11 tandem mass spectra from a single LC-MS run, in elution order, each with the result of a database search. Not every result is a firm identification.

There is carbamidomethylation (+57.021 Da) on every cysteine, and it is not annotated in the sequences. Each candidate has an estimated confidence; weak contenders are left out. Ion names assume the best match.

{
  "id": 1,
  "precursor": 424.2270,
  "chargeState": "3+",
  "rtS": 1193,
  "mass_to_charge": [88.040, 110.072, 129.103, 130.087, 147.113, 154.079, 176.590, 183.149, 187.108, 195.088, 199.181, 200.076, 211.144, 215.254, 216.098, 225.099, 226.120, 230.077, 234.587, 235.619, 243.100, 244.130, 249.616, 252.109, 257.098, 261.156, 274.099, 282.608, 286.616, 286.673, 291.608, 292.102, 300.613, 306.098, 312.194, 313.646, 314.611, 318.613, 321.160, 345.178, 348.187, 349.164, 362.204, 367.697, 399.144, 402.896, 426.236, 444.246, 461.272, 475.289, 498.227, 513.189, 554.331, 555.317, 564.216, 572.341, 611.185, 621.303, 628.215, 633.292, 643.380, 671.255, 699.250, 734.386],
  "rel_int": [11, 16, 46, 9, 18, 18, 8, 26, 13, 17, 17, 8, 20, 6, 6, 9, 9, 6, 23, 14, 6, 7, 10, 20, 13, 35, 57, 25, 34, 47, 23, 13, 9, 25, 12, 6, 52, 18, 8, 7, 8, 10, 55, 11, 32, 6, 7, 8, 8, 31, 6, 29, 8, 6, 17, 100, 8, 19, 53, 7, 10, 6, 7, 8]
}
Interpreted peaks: 147.113 [y1]; 261.156 [y3]; 348.187 [y4]; 461.272 [y5]; 498.227 [b4]; 249.616 [b4^2]; 313.646 [b6^2]; 349.164 [b7^2]; 129.103 [y1-H2O]; 130.087 [y1-NH3]; 187.108 [y2-NH3]; 244.130 [y3-NH3]; 444.246 [y5-NH3]; 402.896 [prec-CH4SO^3]; 110.072 [Imm-H]
ID: RM(+15.99)GHAGAIISGGK
Confidence in the match: probable
Organism: Ectocarpus siliculosus
Observed mass: 1269.659 Da
Likely also present: HGGM(+15.99)NDAPLTNK [z=3] - 195.088 [b2]; 252.109 [b3]; 362.204 [y3]; 399.144 [b4]; 475.289 [y4]; 513.189 [b5]; 572.341 [y5]; 628.215 [b6]; 643.380 [y6]; 699.250 [b7]

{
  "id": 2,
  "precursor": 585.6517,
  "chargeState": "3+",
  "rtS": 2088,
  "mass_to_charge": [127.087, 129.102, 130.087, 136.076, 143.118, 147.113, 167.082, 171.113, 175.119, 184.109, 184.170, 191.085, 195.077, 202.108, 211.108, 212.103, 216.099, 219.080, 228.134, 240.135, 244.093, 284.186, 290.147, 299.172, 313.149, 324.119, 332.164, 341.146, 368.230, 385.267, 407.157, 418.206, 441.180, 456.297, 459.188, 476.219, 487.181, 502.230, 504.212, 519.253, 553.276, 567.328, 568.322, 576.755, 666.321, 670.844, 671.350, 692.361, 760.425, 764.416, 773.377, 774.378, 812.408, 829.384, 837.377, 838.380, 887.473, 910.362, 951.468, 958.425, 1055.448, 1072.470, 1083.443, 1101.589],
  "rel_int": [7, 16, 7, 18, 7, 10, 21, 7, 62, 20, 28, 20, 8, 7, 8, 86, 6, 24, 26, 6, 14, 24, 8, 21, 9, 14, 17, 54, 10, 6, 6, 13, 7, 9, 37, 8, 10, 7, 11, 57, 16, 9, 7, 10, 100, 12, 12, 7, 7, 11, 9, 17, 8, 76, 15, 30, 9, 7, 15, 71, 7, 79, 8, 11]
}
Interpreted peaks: 147.113 [y1]; 760.425 [y6]; 1101.589 [y11]; 764.416 [y15^2]; 228.134 [b2]; 299.172 [b3]; 129.102 [y1-H2O]; 130.087 [y1-NH3]; 670.844 [y13-NH3^2]; 211.108 [b2-NH3]; 671.350 [y13-NH3^2 13C]
ID: VQAVQQGGGGLNELKEK
Confidence in the match: probable
Organism: Ectocarpus siliculosus
Observed mass: 1753.933 Da

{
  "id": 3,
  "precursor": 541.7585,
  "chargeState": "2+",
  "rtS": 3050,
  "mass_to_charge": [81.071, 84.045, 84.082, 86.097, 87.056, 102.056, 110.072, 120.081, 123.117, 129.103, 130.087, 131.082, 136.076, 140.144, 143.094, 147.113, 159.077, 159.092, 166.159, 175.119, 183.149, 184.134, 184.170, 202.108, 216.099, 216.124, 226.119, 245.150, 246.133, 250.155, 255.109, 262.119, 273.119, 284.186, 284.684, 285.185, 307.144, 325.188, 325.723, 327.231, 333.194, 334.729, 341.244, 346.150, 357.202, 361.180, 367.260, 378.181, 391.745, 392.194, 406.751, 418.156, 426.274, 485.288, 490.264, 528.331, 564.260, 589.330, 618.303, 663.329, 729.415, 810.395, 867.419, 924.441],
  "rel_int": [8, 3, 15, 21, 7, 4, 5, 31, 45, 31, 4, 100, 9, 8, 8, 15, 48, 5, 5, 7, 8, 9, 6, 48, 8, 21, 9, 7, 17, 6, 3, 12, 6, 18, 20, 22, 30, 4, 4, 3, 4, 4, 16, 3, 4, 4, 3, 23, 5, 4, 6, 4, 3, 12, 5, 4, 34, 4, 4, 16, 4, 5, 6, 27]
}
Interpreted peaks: 147.113 [y1]; 307.144 [y2]; 378.181 [y3]; 564.260 [y4]; 663.329 [y5]; 810.395 [y6]; 867.419 [y7]; 924.441 [y8]; 159.077 [b2]; 216.099 [b3]; 273.119 [b4]; 129.103 [y1-H2O]; 130.087 [y1-NH3]; 255.109 [b4-H2O]; 131.082 [a2]; 262.119 [int GGF]; 418.156 [int WAC]; 84.082 [Imm-K-NH3]; 120.081 [Imm-F]; 159.092 [Imm-W]
ID: SAGGFVWACK
Confidence in the match: secure
Organism: Ectocarpus siliculosus
Observed mass: 1081.502 Da

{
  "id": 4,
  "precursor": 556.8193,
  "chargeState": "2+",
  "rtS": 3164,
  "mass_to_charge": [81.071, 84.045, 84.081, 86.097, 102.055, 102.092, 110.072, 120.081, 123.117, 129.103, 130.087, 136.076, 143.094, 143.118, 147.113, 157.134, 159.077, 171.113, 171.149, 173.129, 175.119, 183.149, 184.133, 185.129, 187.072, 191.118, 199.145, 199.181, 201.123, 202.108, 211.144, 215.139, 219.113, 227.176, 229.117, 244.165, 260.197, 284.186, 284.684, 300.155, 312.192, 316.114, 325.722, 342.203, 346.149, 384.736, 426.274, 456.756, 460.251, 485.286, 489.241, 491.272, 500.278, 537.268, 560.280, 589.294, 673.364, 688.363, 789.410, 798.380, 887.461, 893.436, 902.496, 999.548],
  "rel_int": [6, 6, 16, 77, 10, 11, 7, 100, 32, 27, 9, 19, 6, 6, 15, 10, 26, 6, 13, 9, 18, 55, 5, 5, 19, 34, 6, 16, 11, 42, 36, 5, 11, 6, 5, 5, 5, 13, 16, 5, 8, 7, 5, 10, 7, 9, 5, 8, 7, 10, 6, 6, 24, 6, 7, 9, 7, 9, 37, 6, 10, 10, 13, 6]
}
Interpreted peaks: 175.119 [y1]; 460.251 [y4]; 589.294 [y5]; 688.363 [y6]; 789.410 [y7]; 902.496 [y8]; 999.548 [y9]; 500.278 [y9^2]; 211.144 [b2]; 491.272 [y9-H2O^2]; 183.149 [a2]; 312.192 [int PIT]; 84.045 [Imm-E-H2O]; 86.097 [Imm-L/I]; 102.055 [Imm-E]
ID: IPITVEVGER
Confidence in the match: secure
Organism: Ectocarpus siliculosus
Observed mass: 1111.624 Da

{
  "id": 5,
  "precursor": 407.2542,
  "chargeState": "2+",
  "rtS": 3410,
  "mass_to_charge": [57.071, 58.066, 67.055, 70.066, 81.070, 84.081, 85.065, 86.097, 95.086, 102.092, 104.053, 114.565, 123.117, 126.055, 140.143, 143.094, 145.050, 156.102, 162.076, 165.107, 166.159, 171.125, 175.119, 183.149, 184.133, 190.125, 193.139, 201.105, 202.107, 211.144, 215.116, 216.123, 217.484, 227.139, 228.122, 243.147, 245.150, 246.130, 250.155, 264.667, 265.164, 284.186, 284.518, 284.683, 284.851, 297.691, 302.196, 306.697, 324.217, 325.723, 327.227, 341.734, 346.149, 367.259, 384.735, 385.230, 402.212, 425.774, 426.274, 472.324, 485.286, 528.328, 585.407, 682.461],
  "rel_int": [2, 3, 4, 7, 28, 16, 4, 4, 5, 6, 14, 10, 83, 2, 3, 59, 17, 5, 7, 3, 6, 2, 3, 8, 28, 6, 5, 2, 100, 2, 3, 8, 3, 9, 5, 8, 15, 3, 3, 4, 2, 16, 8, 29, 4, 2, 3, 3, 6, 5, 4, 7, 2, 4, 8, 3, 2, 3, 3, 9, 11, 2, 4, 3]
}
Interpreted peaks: 175.119 [y1]; 472.324 [y4]; 585.407 [y5]; 682.461 [y6]; 341.734 [y6^2]; 201.105 [a2]; 70.066 [Imm-P]; 86.097 [Imm-L/I]; 104.053 [Imm-M]
ID: MPIAILR
Confidence in the match: probable
Organism: Ectocarpus siliculosus
Observed mass: 812.494 Da

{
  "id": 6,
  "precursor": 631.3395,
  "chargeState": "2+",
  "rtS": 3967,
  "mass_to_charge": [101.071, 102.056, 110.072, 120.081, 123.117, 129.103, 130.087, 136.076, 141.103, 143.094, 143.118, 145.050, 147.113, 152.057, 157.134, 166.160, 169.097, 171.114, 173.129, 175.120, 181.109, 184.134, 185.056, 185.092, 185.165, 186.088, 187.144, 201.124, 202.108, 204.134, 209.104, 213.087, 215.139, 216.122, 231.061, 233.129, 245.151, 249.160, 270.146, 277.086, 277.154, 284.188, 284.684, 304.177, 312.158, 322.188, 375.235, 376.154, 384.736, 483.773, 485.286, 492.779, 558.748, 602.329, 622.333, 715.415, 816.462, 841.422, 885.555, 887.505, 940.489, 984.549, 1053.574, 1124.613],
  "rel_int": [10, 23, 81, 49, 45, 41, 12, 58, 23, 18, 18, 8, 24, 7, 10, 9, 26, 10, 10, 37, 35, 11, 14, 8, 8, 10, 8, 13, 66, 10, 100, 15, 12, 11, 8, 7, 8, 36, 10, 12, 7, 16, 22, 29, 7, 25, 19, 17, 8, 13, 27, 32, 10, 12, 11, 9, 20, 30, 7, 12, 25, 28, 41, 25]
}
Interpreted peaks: 175.120 [y1]; 375.235 [y3]; 841.422 [y7]; 940.489 [y8]; 1053.574 [y9]; 1124.613 [y10]; 209.104 [b2]; 322.188 [b3]; 304.177 [b3-H2O]; 181.109 [a2]; 622.333 [prec-H2O^2]; 110.072 [Imm-H]; 120.081 [Imm-F]
ID: HALVGFFDSLR
Confidence in the match: secure
Organism: Ectocarpus siliculosus
Observed mass: 1260.664 Da

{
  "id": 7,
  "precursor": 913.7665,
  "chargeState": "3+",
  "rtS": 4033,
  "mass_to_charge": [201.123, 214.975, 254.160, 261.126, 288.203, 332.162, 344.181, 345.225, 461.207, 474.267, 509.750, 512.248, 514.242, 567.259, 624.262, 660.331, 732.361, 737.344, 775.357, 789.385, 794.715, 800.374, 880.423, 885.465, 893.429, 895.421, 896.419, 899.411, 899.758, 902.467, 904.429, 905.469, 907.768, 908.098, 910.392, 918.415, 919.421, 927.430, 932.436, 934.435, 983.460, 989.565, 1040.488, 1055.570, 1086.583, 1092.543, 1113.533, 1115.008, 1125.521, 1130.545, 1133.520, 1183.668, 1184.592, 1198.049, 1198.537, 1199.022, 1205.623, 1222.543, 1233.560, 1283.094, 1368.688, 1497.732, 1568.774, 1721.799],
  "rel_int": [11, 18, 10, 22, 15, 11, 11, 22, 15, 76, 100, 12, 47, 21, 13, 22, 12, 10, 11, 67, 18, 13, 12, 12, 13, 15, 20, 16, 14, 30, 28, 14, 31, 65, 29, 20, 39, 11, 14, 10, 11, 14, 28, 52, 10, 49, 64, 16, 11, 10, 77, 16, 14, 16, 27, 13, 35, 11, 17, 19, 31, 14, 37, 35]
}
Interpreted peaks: 345.225 [y3]; 474.267 [y4]; 660.331 [y6]; 775.357 [y7]; 509.750 [y9^2]; 1133.520 [y10]; 567.259 [y10^2]; 1113.533 [y20^2]; 794.715 [y21^3]; 514.242 [b4]; 983.460 [b9]; 1130.545 [b10]; 1721.799 [b15]; 1040.488 [b18^2]; 1198.049 [b21^2]; 1233.560 [b22^2]; 1283.094 [b23^2]; 896.419 [b16-NH3^2]; 907.768 [prec-H2O^3]; 908.098 [prec-NH3^3]; 201.123 [int VT]; 254.160 [int RP]
ID: MPERPPAFGFVTFEDSRDADEAVR
Confidence in the match: probable
Organism: Ectocarpus siliculosus
Observed mass: 2738.278 Da

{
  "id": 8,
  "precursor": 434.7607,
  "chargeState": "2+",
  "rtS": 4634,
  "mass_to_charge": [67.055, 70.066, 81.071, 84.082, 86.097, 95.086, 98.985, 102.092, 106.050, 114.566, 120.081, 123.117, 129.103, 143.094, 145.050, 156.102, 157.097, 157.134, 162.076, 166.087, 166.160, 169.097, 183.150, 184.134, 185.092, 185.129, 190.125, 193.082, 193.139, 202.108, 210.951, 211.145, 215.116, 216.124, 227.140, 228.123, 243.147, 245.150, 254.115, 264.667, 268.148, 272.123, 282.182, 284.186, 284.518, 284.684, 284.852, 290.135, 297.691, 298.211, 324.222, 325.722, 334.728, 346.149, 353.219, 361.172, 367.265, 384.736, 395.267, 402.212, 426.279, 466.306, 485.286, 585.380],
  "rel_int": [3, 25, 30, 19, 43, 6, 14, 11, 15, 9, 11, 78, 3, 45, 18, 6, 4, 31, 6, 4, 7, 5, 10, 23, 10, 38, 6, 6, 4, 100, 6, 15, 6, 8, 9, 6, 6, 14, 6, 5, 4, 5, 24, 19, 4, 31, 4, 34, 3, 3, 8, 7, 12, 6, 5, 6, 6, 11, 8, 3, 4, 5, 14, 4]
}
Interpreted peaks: 106.050 [y1]; 193.082 [y2]; 290.135 [y3]; 361.172 [y4]; 185.129 [b2]; 298.211 [b3]; 395.267 [b4]; 272.123 [y3-H2O]; 157.134 [a2]; 282.182 [int PLA]; 70.066 [Imm-P]; 86.097 [Imm-L/I]
ID: ALLPLAPSS
Confidence in the match: secure
Organism: Ectocarpus siliculosus
Observed mass: 867.507 Da

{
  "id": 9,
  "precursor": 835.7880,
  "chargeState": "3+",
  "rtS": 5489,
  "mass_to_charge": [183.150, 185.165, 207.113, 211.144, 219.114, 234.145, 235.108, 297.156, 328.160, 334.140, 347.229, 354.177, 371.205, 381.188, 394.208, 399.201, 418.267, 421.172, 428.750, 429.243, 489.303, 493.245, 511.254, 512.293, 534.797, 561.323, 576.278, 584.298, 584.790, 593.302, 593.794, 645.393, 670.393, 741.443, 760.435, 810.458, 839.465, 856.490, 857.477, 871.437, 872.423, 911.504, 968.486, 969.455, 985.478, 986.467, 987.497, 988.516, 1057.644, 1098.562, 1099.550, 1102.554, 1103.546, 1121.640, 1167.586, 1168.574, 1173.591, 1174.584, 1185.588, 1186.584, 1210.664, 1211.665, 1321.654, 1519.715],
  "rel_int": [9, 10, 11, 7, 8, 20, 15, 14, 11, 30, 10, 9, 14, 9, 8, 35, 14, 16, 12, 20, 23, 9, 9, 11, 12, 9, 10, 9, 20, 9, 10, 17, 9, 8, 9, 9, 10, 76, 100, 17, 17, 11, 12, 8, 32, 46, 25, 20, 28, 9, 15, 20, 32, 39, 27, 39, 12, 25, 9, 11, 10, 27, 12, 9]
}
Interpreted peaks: 810.458 [y6]; 911.504 [y7]; 1121.640 [y9]; 561.323 [y9^2]; 328.160 [b5]; 399.201 [b6]; 593.302 [b8]; 1057.644 [y9-CH4SO]; 381.188 [b6-H2O]; 371.205 [a6]
ID: AAGAGAPPPPPLAASSAPLTYVM(+15.99)LLR
Confidence in the match: uncertain
Observed mass: 2504.342 Da

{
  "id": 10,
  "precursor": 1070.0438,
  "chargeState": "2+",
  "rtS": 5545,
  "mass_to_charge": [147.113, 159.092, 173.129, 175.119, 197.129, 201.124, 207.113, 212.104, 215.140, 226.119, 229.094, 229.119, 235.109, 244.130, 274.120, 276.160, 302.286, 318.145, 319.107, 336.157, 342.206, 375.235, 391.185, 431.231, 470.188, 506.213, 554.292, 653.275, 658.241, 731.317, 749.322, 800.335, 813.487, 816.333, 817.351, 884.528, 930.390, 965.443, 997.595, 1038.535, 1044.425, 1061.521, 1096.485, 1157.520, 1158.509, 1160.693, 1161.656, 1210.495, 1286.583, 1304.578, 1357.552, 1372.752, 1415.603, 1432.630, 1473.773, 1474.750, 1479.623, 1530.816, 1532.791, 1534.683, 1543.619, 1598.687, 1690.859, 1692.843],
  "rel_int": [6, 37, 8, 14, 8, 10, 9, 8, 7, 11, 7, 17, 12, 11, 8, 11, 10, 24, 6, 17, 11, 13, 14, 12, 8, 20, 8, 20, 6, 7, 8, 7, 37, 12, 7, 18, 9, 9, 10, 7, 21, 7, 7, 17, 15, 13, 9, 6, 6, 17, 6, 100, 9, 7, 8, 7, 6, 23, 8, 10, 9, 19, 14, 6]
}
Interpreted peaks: 175.119 [y1]; 375.235 [y3]; 813.487 [y7]; 884.528 [y8]; 997.595 [y9]; 1372.752 [y12]; 1473.773 [y13]; 1530.816 [y14]; 1690.859 [y15]; 235.109 [b2]; 336.157 [b3]; 318.145 [b3-H2O]; 431.231 [b4-H2O]; 749.322 [b7-H2O]; 1534.683 [b14-H2O]; 207.113 [a2]; 1061.521 [prec-NH3^2]; 173.129 [int LS-CO]; 197.129 [int TL-H2O]; 201.124 [int LS]; 215.140 [int TL]; 274.120 [int LC]; 319.107 [int CGT]; 342.206 [int ELV]
ID: SFTLCGTPDYLAPELVLSR
Confidence in the match: secure
Organism: Ectocarpus siliculosus
Observed mass: 2138.073 Da

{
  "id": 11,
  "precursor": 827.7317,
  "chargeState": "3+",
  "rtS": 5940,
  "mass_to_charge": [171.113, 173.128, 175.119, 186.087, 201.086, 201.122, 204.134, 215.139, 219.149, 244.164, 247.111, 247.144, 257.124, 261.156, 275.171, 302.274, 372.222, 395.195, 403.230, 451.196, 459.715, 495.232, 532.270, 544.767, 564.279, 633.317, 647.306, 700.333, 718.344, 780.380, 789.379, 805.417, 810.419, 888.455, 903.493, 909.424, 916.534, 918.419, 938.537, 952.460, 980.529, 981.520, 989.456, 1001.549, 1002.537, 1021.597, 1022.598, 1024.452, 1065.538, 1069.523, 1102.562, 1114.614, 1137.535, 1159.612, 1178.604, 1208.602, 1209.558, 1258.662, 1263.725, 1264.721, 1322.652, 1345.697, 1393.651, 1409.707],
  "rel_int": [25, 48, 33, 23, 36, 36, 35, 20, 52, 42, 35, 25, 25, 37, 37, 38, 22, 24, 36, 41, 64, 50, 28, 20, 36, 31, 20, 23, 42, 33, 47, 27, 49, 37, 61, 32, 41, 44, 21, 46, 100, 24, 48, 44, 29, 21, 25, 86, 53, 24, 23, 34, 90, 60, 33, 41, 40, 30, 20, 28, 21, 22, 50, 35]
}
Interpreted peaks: 204.134 [y2]; 275.171 [y3]; 403.230 [y5]; 532.270 [y6]; 633.317 [y7]; 780.380 [y8]; 909.424 [y9]; 1024.452 [y10]; 1137.535 [y11]; 1393.651 [y14]; 247.111 [b2]; 647.306 [b6]; 718.344 [b7]; 789.379 [b8]; 918.419 [b9]; 989.456 [b10]; 700.333 [b7-H2O]; 257.124 [int GQA]
ID: VM(+15.99)VETAAAEAVGQALDEFTEGAAGK
Confidence in the match: secure
Organism: Ectocarpus siliculosus
Observed mass: 2480.173 Da
Likely also present: GLTGFLLM(+15.99)QLLEM(+15.99)R [z=2] - 171.113 [b2]; 175.119 [y1]; 451.196 [y3]; 564.279 [y4]; 805.417 [y6]; 952.460 [y7]; 1065.538 [y8]

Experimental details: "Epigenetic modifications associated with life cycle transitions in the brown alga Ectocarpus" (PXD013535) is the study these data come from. In terms of species, the sample is from Ectocarpus siliculosus. Histones acid-extracted from isolated nuclei, TCA-precipitated, separated on 14% SDS-PAGE; bands excised and digested with trypsin/LysC (or chymotrypsin, ArgC, elastase); nanoLC-MS/MS on Q Exactive HF-X or TripleTOF 6600, Mascot search. For digestion, trypsin was used. Instrument = Q Exactive HF-X; fragmentation = HCD.